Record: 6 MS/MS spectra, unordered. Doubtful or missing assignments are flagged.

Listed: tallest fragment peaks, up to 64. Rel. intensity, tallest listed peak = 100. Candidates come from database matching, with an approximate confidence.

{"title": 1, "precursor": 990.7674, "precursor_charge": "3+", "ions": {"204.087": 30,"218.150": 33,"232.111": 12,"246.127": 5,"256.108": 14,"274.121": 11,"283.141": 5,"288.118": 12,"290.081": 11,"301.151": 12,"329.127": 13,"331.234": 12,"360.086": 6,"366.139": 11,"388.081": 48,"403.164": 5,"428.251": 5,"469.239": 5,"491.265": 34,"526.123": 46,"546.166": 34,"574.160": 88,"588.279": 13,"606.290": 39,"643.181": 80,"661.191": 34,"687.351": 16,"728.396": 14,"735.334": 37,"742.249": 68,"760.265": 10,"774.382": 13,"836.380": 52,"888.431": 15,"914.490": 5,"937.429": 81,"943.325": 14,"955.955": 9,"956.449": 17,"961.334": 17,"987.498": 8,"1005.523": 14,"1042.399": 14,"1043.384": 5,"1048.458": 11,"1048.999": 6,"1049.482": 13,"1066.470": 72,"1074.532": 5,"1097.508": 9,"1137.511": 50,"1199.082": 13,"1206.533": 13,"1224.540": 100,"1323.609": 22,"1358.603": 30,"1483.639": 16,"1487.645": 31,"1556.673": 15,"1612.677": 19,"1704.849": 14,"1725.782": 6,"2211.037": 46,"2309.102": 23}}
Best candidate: C[Pyro-carbamidomethyl]DEWSVNSVGKIEC[Carbamidomethyl]VSAETTEDC[Carbamidomethyl]IAK, probability 70%; else other, probability 30%
Precursor neutral mass: 2969.280 Da
Identified fragments:
| m/z | ion |
|---|---|
| 218.150 | y2 |
| 256.108 | internal-WS-H2O |
| 274.121 | internal-WS |
| 283.141 | internal-SVN-H2O |
| 288.118 | internal-SAE |
| 290.081 | internal-EC[Carbamidomethyl] |
| 301.151 | internal-SVN |
| 331.234 | y3 |
| 360.086 | a3 |
| 388.081 | b3 |
| 403.164 | internal-EWS |
| 428.251 | internal-GKIE |
| 491.265 | y4 |
| 546.166 | a4 |
| 574.160 | b4 |
| 588.279 | y5-H2O |
| 606.290 | y5 |
| 643.181 | b5-H2O |
| 661.191 | b5 |
| 735.334 | y6 |
| 742.249 | b6-H2O |
| 760.265 | b6 |
| 836.380 | y7 |
| 937.429 | y8 |
| 943.325 | b8-H2O |
| 961.334 | b8 |
| 1042.399 | b9-H2O |
| 1043.384 | b9-NH3 |
| 1048.458 | y9-H2O |
| 1048.999 | y19²⁺ |
| 1066.470 | y9 |
| 1097.508 | y20-NH3²⁺ |
| 1137.511 | y10 |
| 1206.533 | y11-H2O |
| 1224.540 | y11 |
| 1323.609 | y12 |
| 1358.603 | b12 |
| 1483.639 | y13 |
| 1487.645 | b13 |
| 1612.677 | y14 |
| 2211.037 | y20 |

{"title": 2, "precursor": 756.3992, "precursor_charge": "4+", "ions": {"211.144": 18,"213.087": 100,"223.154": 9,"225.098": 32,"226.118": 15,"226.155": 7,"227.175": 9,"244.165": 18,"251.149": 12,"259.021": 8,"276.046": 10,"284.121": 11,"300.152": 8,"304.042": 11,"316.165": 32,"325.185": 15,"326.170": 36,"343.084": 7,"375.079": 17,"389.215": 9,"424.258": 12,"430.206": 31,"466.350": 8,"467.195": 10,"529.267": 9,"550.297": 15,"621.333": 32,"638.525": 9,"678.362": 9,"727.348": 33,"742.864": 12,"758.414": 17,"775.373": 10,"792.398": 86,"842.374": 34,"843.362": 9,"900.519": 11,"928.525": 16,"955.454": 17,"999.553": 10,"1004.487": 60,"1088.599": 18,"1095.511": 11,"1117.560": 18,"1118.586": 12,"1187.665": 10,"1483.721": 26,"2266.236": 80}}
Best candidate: HIADLAGNPDLILPVPAFNVIN[Deamidated]GGSHAGNK, probability 90%
Matched intensity: 47%
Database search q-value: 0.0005
Protein match: Beta-enolase (ENO3, P13929)
Position in protein: 133-162
Precursor neutral mass: 3021.568 Da
Identified fragments:
| m/z | ion |
|---|---|
| 223.154 | a2 |
| 251.149 | b2 |
| 300.152 | internal-IAD |
| 316.165 | internal-PAF |
| 326.170 | internal-PDL |
| 389.215 | y4 |
| 430.206 | internal-PAFN |
| 550.297 | b5 |
| 621.333 | b6 |
| 678.362 | b7 |
| 727.348 | y8 |
| 775.373 | b8-NH3 |
| 792.398 | b8 |
| 842.374 | y9 |
| 955.454 | y10 |
| 1004.487 | b10 |
| 1117.560 | b11 |
| 1483.721 | y15 |

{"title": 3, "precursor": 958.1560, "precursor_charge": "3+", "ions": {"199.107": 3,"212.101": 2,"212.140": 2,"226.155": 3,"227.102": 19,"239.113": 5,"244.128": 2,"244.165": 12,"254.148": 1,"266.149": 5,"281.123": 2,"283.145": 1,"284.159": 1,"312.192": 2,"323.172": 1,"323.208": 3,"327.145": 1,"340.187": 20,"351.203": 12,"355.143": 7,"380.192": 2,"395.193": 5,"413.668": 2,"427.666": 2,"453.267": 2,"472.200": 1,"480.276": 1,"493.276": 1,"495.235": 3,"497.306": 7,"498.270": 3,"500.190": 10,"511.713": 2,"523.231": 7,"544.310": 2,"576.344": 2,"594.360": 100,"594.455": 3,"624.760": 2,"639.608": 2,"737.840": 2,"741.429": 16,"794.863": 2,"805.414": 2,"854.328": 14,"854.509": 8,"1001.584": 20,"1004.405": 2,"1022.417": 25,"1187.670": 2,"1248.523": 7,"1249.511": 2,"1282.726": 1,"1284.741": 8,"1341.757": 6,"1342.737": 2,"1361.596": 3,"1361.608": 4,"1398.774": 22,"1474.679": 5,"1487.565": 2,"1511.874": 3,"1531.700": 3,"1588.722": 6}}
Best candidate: THTC[Carbamidomethyl]PPC[Carbamidomethyl]PAPELLGGPSVFLFPPK[Formyl]PK, probability 90%
Matched intensity: 90%
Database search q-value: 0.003
Precursor neutral mass: 2871.446 Da
Identified fragments:
| m/z | ion |
|---|---|
| 199.107 | internal-PE-CO |
| 212.101 | internal-GGP |
| 226.155 | y2-H2O |
| 227.102 | internal-PE |
| 239.113 | b2 |
| 244.165 | y2 |
| 254.148 | internal-PK[Formyl] |
| 266.149 | internal-PAP |
| 284.159 | internal-PSV |
| 340.187 | internal-PEL |
| 351.203 | internal-PPK[Formyl] |
| 355.143 | internal-C[Carbamidomethyl]PP |
| 395.193 | internal-PAPE |
| 427.666 | b7²⁺ |
| 453.267 | internal-PELL |
| 472.200 | a4 |
| 480.276 | y4-NH3 |
| 497.306 | y4 |
| 498.270 | internal-FPPK[Formyl] |
| 500.190 | b4 |
| 511.713 | b9²⁺ |
| 523.231 | internal-PPC[Carbamidomethyl]PA |
| 544.310 | internal-PSVFL |
| 594.360 | y5 |
| 624.760 | b11²⁺ |
| 737.840 | b13²⁺ |
| 741.429 | y6 |
| 794.863 | b15²⁺ |
| 854.328 | b7 |
| 854.509 | y7 |
| 1001.584 | y8 |
| 1004.405 | b9-H2O |
| 1022.417 | b9 |
| 1187.670 | y10 |
| 1248.523 | b11 |
| 1284.741 | y11 |
| 1341.757 | y12 |
| 1361.596 | b12 |
| 1398.774 | y13 |
| 1474.679 | b13 |
| 1511.874 | y14 |
| 1531.700 | b14 |
| 1588.722 | b15 |

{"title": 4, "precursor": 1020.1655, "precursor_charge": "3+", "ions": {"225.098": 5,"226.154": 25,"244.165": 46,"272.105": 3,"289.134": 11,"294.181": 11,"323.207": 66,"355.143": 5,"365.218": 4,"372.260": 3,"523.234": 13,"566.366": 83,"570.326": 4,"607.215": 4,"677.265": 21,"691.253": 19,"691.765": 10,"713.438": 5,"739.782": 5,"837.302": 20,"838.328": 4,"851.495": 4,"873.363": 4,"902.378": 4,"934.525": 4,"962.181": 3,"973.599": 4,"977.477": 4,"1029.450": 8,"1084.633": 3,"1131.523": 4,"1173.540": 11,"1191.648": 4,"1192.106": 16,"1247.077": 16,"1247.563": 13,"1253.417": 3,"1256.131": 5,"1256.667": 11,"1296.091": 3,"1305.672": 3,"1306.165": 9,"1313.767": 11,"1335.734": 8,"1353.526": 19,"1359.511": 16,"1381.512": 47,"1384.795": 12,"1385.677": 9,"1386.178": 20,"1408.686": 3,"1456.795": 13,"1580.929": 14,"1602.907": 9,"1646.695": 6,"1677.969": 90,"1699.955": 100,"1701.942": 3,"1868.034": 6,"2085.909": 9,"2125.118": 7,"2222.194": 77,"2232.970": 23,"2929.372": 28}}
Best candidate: unassigned
Precursor neutral mass: 3057.475 Da

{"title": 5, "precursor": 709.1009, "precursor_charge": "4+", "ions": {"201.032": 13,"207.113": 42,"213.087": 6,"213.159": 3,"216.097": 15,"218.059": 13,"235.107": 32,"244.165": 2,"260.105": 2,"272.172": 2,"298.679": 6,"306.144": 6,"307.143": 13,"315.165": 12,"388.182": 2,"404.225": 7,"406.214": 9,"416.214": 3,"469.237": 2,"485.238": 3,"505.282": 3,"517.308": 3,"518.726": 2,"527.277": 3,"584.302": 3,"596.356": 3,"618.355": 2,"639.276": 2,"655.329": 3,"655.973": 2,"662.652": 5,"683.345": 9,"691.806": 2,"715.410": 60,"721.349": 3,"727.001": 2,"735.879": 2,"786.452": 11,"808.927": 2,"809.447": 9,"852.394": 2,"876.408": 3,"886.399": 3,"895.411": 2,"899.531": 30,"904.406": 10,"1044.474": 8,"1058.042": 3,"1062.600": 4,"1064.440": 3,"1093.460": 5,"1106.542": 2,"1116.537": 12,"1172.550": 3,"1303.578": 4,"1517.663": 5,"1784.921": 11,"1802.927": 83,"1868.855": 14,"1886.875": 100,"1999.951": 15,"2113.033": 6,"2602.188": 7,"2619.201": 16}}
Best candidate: YAATSQVLLPSK[Carbamidomethyl]DVMQGTDEHVVC[Carbamidomethyl]K, probability 70%; else other, probability 30%
Precursor neutral mass: 2832.374 Da
Identified fragments:
| m/z | ion |
|---|---|
| 207.113 | a2 |
| 213.159 | internal-VL |
| 216.097 | internal-SQ |
| 235.107 | b2 |
| 260.105 | internal-MQ |
| 306.144 | b3 |
| 307.143 | y2 |
| 315.165 | internal-SQV |
| 388.182 | internal-SK[Carbamidomethyl]D |
| 406.214 | y3 |
| 416.214 | internal-TSQV |
| 505.282 | y4 |
| 584.302 | internal-PSK[Carbamidomethyl]DV |
| 721.349 | b7 |
| 886.399 | y7 |
| 895.411 | y15²⁺ |
| 1044.474 | y9 |
| 1106.542 | y19²⁺ |
| 1172.550 | y10 |
| 1303.578 | y11 |
| 1517.663 | y13 |
| 1868.855 | y16-H2O |
| 1886.875 | y16 |
| 1999.951 | y17 |
| 2113.033 | y18 |

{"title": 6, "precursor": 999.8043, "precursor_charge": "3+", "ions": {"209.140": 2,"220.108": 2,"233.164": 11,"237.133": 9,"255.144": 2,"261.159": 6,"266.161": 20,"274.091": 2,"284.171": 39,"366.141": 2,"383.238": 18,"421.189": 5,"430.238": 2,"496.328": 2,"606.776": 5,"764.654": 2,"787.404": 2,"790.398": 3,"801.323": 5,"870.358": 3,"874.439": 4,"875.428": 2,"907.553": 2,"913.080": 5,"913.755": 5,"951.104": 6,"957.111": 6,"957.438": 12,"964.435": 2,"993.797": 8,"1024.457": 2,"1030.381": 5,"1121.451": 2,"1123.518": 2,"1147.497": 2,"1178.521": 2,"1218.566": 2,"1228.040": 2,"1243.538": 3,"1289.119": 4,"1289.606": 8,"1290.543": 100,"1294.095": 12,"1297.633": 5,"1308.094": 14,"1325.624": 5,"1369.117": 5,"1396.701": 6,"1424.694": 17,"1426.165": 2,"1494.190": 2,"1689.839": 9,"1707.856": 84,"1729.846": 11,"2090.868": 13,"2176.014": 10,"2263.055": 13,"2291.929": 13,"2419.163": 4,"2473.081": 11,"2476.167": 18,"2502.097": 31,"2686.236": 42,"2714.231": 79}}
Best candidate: FLC[Carbamidomethyl]TGGVSPYADPNTC[Carbamidomethyl]RGDSGGPLIVHK with a sodium ion in place of a proton (+21.982 Da) (unlocalised), probability 40%; else other, probability 60%
Precursor neutral mass: 2996.391 Da
Identified fragments:
| m/z | ion |
|---|---|
| 209.140 | internal-VH-CO |
| 233.164 | a2 |
| 237.133 | internal-VH |
| 261.159 | b2 |
| 266.161 | y2-H2O |
| 284.171 | y2 |
| 383.238 | y3 |
| 421.189 | b3 |
| 496.328 | y4 |
| 907.553 | y9 |
| 913.080 | y26³⁺ |
| 993.797 | parent-H2O³⁺ |
| 1123.518 | y21-NH3²⁺ |
| 1289.119 | y25²⁺ |
| 1290.543 | b12 |
| 1308.094 | b25²⁺ |
| 1369.117 | y26²⁺ |
| 1426.165 | b27²⁺ |
| 1689.839 | y16-H2O |
| 1707.856 | y16 |
| 2090.868 | b19 |
| 2176.014 | y20 |
| 2263.055 | y21 |
| 2291.929 | b22 |
| 2419.163 | y23 |
| 2476.167 | y24 |
| 2502.097 | b24 |
| 2686.236 | a26 |
| 2714.231 | b26 |

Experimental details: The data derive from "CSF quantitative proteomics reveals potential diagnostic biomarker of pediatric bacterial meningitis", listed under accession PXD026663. The sample material stems from Homo sapiens. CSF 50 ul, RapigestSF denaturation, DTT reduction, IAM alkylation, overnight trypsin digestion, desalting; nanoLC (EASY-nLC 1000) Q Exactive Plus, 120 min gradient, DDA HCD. Proteins were proteolysed with trypsin. The software merged each recognised isotope cluster into one peak at charge 1.